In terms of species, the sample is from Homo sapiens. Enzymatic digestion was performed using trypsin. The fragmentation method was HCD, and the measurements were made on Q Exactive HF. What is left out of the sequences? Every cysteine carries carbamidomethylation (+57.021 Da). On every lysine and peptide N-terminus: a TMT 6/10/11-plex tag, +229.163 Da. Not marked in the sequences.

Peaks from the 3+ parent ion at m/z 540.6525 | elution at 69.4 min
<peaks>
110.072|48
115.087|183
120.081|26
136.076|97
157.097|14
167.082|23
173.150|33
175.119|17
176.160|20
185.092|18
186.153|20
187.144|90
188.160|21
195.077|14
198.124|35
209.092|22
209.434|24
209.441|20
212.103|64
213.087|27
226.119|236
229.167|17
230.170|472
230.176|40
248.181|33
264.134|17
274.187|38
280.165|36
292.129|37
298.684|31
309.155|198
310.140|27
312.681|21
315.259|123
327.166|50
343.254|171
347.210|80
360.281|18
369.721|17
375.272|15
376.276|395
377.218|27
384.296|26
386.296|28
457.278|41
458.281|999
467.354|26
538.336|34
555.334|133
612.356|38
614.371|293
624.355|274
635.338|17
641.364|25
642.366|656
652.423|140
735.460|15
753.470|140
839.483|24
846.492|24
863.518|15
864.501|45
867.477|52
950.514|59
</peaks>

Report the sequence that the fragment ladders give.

Neutral precursor mass: 1618.936 Da, from m/z 540.6525 at charge 3+.

The y-ion series, read from the C-terminus, with a start of 19.018 (water plus a proton):
y1 376.276: +357.258 = K(+229.16)
y3 652.423: +276.147 = possibly L/I + Y
y4 753.470: +101.047 = T
Intact peptide (MH+) less the final y ion: 866.47 = residues left unassigned

b series, read from the N-terminus, starting from a proton (1.007):
b1 343.254: +342.247 = L/I with the terminal +229.16
b2 458.281: +115.027 = D
b3 555.334: +97.053 = P
b4 642.366: +87.032 = S
b6 867.477: +225.111 = possibly P + Q

What the steps support is LDPS[225.111]T[276.147]K; they leave the rest open. Read L as L or I.

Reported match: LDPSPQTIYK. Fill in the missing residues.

PQ accounts for the 225.111 gap (calc. 225.111).
IY accounts for the 276.147 gap (calc. 276.147).
Peptide mass: 1618.934 Da (calculated).

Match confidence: 99%
Ions assigned: 376.28 is y1 +K, 652.42 is y3 +IY, 753.47 is y4 +T, 343.25 is b1 +L, 458.28 is b2 +D, 555.33 is b3 +P, 642.37 is b4 +S, 867.48 is b6 +PQ, 735.46 is y4-H2O, 863.52 is y5-H2O, 864.50 is y5-NH3, 624.36 is b4-H2O, 950.51 is b7-H2O, 315.26 is a1, 614.37 is a4, 839.48 is a6, 157.10 is internal PS-CO, 167.08 is internal PS-H2O, 185.09 is internal PS, 198.12 is internal PQ-CO, 213.09 is internal DP, 226.12 is internal PQ, 309.16 is internal PQT-H2O, 327.17 is internal PQT, 136.08 is imm Y, 230.17 is whole tag